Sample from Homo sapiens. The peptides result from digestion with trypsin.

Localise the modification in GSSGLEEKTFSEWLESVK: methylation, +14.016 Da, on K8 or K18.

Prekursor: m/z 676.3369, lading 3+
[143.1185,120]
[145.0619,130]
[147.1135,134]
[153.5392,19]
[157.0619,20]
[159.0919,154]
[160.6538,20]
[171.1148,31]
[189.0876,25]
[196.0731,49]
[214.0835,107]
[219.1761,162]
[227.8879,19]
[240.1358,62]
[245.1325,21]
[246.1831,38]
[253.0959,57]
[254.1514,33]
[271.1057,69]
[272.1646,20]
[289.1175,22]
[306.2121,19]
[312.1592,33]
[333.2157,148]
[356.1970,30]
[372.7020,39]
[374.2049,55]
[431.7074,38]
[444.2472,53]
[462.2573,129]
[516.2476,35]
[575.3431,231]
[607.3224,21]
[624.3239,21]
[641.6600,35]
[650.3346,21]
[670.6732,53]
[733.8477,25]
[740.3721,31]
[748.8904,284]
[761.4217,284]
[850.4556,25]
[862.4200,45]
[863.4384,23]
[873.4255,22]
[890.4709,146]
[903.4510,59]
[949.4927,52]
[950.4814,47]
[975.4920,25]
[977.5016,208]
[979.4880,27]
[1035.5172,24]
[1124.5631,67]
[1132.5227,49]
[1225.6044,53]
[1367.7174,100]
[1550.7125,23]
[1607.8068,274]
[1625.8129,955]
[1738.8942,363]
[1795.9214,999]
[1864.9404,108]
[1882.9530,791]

It is on K8, making the peptide GSSGLEEK[Methyl]TFSEWLESVK. Fits K8, not K18: y5+ at 575.3431, y6+ at 761.4217 and y8+ at 977.5016.

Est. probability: 0.85
Interpreted peaks:
143.12  int(GL-CO)
145.06  b2+
147.11  y1+
159.09  immonium W
171.11  int(GL)
214.08  b3-H2O+
246.18  y2+
271.11  b4-H2O+
289.12  b4+
333.22  y3+
372.70  y6-NH3++
444.25  y4-H2O+
462.26  y4+
516.25  int(SEWL)
575.34  y5+
670.67  parent-NH3+++
740.37  y12-NH3++
748.89  y12++
761.42  y6+
890.47  y7+
903.45  b9+
977.50  y8+
1124.56  y9+
1225.60  y10+
1367.72  y11+
1607.81  y13-H2O+
1625.81  y13+
1738.89  y14+
1795.92  y15+
1864.94  y16-H2O+
1882.95  y16+